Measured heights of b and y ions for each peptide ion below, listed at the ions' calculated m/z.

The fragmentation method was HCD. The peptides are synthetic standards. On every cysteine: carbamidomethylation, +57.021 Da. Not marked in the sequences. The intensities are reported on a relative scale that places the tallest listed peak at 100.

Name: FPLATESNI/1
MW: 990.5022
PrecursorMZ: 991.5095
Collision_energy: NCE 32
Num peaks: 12
245.128 80 b2
246.145 11 y2
333.177 17 y3
358.213 73 b3
429.250 100 b4
530.297 37 b5
563.267 13 y5
634.304 8 y6
659.340 44 b6
746.372 28 b7
844.441 22 y8
860.415 20 b8

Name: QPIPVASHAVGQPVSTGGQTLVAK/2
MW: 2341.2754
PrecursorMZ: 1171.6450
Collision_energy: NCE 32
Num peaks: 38
147.113 10 y1
218.150 28 y2
226.119 9 b2
317.218 30 y3
339.203 47 b3
430.302 16 y4
531.350 21 y5
535.324 4 b5
606.361 5 b6
659.409 5 y6
716.430 9 y7
773.452 21 y8
785.423 6 b16++
825.452 10 y17++
830.452 6 b8
842.444 3 b18++
868.968 7 y18++
874.499 18 y9
901.489 4 b9
904.487 13 y19++
961.531 39 y10
1000.557 5 b10
1002.547 61 y21++
1013.539 3 b21++
1057.579 14 b11
1059.089 9 y22++
1060.600 4 y11
1107.616 12 y23++
1157.652 100 y12
1185.637 10 b12
1285.711 5 y13
1342.733 55 y14
1381.759 3 b14
1441.801 28 y15
1512.838 23 y16
1649.897 13 y17
1736.929 17 y18
1807.966 10 y19

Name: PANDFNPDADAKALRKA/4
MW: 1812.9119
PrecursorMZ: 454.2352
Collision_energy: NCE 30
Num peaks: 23
169.097 8 b2
218.150 3 y2
279.690 3 y5++
283.140 14 b3
343.737 4 y6++
374.251 4 y3
379.256 27 y7++
385.888 32 y11+++
398.167 74 b4
436.769 4 y8++
472.288 20 y9++
487.335 7 y4
529.801 27 y10++
545.235 17 b5
558.372 27 y5
578.328 100 y11++
635.349 5 y12++
659.278 4 b6
686.467 6 y6
757.504 6 y7
872.531 3 y8
943.568 3 y9
1058.595 2 y10

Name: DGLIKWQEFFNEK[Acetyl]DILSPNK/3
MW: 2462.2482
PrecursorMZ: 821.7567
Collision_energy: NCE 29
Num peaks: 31
147.113 8 y1
173.056 2 b2
261.156 14 y2
286.140 56 b3
358.208 90 y3
399.224 28 b4
445.241 100 y4
478.774 4 y8++
485.753 6 b8++
527.319 2 b5
543.295 2 y9++
558.325 28 y5
600.317 5 y10++
671.409 16 y6
673.851 2 y11++
713.398 8 b6
754.364 6 b12++
786.436 46 y7
841.457 18 b7
896.931 6 b14++
953.473 3 b15++
956.541 28 y8
970.499 38 b8
1085.584 21 y9
1089.565 7 y17++
1117.568 23 b9
1199.627 28 y10
1264.636 11 b10
1346.695 9 y11
1378.679 7 b11
1507.722 8 b12

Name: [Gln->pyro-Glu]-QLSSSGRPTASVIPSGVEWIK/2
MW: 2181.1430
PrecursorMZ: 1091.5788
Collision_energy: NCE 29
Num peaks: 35
147.113 17 y1
260.197 20 y2
446.276 27 y3
528.259 1 b11++
575.319 14 y4
577.794 1 b12++
634.336 5 b13++
674.387 2 y5
699.342 11 b7
731.409 4 y6
742.411 2 y14++
804.423 1 b17++
818.441 2 y7
848.973 1 y16++
868.944 1 b18++
892.489 1 y17++
915.493 56 y8
936.005 1 y18++
961.984 10 b19++
968.480 3 b10
979.521 1 y19++
1018.526 1 b20++
1028.578 7 y9
1055.512 4 b11
1154.580 19 b12
1214.678 2 y11
1267.664 100 b13
1285.715 1 y12
1364.717 1 b14
1451.749 4 b15
1483.816 4 y14
1508.770 5 b16
1607.839 9 b17
1736.881 28 b18
1922.961 7 b19

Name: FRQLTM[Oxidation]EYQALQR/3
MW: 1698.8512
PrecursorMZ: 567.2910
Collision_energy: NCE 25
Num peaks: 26
175.119 11 y1
303.178 16 y2
304.177 5 b2
308.182 4 y5++
323.687 4 b5++
389.714 8 y6++
397.205 11 b6++
416.262 30 y3
432.235 4 b3
461.726 33 b7++
487.299 78 y4
527.753 7 y8++
543.258 18 b8++
545.319 20 b4
578.277 3 y9++
607.287 13 b9++
615.357 100 y5
642.806 13 b10++
646.367 24 b5
776.899 1 y12++
778.421 31 y6
793.403 16 b6
907.463 22 y7
922.445 47 b7
1054.499 4 y8
1085.508 12 b8